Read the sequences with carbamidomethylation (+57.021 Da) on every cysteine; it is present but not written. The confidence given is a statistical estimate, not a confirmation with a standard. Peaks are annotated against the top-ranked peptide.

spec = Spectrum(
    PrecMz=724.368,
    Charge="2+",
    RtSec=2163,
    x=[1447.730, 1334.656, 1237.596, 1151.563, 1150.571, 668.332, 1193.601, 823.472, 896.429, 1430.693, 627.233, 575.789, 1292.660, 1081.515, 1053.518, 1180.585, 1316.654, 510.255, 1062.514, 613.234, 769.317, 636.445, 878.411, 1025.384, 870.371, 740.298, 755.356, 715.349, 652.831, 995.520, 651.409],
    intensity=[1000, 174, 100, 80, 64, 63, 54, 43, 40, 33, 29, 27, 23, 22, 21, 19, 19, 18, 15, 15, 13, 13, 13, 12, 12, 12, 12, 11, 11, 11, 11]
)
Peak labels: 510.255 [b5] | 575.789 [y11²⁺] | 823.472 [y8] | 1053.518 [y10] | 1062.514 [b11-H2O] | 1150.571 [y11] | 1193.601 [b12] | 1237.596 [y12] | 1292.660 [b13] | 1316.654 [y13-H2O] | 1334.656 [y13] | 1447.730 [parent]
Interpretation: LPSPDDDGLGLLVH - 99%
Modifications: none
Calculated mass: 1446.7355 Da
Intensity explained: 78%
Cleavages seen: 8 of 13
Protein match: BTB domain-containing protein (PDIGIT_LOCUS10310, A0A9W4UJ93)
Position in protein: 140-153
Observed mass: 1446.721 Da

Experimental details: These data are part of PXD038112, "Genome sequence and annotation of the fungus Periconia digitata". Sample from Periconia digitata. Sample conditions: strain: Y3 (CNCM I-4278); material: mycelium. Protease for the digest: trypsin. Instrument | timsTOF Pro.